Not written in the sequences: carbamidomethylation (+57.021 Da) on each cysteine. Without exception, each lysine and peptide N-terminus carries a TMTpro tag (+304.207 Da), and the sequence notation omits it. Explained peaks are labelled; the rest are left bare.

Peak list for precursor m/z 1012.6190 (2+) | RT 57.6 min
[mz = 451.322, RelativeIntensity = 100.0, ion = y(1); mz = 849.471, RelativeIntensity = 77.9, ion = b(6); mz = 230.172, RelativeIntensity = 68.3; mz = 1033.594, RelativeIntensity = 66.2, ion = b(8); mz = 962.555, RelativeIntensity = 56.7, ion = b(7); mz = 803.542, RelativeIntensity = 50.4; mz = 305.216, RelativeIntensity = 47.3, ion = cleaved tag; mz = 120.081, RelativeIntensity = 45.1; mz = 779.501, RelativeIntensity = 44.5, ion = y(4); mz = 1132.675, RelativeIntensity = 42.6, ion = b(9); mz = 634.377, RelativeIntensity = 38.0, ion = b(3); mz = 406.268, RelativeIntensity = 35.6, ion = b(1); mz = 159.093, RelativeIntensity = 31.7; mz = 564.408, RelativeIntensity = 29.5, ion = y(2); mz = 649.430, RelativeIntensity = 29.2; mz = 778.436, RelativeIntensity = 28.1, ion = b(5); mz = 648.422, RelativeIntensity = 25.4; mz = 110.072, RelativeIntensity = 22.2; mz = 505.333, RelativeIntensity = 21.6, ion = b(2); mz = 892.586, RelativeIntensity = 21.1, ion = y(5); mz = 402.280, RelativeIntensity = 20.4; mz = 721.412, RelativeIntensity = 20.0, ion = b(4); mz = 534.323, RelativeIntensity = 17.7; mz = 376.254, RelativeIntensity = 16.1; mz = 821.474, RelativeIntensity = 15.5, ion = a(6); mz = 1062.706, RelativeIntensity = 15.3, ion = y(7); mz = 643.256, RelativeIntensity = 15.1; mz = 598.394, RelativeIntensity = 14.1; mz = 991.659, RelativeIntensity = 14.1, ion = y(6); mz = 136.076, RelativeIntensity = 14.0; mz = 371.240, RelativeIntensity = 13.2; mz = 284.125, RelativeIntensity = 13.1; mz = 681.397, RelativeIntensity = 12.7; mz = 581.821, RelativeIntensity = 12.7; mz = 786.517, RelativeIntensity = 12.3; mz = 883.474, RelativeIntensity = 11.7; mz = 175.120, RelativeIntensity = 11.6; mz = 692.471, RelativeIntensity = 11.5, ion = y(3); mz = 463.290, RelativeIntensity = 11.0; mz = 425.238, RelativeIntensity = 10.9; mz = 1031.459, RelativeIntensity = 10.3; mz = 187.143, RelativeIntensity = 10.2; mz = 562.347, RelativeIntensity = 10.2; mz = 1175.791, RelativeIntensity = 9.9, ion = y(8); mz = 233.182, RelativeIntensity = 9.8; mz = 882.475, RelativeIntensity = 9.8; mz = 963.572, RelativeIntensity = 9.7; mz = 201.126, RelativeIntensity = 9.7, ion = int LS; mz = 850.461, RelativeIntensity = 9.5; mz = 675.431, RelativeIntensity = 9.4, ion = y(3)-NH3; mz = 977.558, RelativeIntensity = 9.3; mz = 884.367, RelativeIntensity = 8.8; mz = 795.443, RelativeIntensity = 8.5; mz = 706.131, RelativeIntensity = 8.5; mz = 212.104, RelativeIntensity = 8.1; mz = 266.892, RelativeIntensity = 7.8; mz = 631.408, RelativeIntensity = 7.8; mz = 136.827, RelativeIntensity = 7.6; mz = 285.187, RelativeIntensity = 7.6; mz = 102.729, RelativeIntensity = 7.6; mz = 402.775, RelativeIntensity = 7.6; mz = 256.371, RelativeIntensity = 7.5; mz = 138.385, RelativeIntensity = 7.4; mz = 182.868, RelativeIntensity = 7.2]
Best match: TVESGALAVLSQLK (confident, 99%)
Modifications: only the fixed ones; Error: +3.0 ppm; Cleavages seen: 13 of 13; Protein match: Immunoglobulin superfamily containing leucine-rich repeat protein 2 (Islr2, Q5RKR3); Position in protein: 89-102; Protein's organism: Mus musculus

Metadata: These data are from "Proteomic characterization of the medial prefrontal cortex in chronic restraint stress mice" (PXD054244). The sample analysed here came from Mus musculus. Recorded for this sample: material: medial prefrontal cortex. enzyme=trypsin. Acquired on Orbitrap Fusion Lumos.